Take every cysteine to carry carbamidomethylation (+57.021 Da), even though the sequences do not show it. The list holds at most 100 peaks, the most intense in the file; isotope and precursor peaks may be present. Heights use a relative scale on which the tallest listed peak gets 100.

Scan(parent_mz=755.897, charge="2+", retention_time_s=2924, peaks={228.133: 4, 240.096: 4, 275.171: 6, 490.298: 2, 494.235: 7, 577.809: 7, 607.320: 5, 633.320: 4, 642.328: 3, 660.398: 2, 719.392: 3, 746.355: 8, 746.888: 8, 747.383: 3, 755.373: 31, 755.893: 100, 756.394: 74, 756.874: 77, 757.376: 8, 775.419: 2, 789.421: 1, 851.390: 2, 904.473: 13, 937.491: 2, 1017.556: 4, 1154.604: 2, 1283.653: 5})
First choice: VQEHIEDAVSKGAK
Chance of being right: 99%
Mods: none
Intensity explained: 66%
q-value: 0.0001
Protein's organism: Pseudomonas putida
Measured neutral mass: 1509.779 Da
Order not fixed by the main ion series: V1-Q2, A8-V9, S10-K11, G12-K14
What each peak is: b2 = 228.13, y3 = 275.17, y5 = 490.30, b4 = 494.24, y11(2+) = 577.81, b5 = 607.32, y12-18(2+) = 633.32, y12(2+) = 642.33, y7 = 660.40, precursor-18(2+) = 746.89, precursor-18(2+) iso1 = 747.38, precursor(2+) = 755.89, precursor(2+) iso1 = 756.39, y8 = 775.42, b7 = 851.39, y9 = 904.47, y10 = 1017.56, y11 = 1154.60, y12 = 1283.65

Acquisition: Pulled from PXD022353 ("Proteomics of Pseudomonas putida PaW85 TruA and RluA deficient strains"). The specimen is from Pseudomonas putida KT2440. Sample conditions: strain: PaW85 (KT2440 isogenic); material: whole cells; genotype: truA deletion; medium: M9 glucose + casamino acids; time: mid-log phase. Protein digestion was performed with trypsin. The instrument was LTQ Orbitrap XL.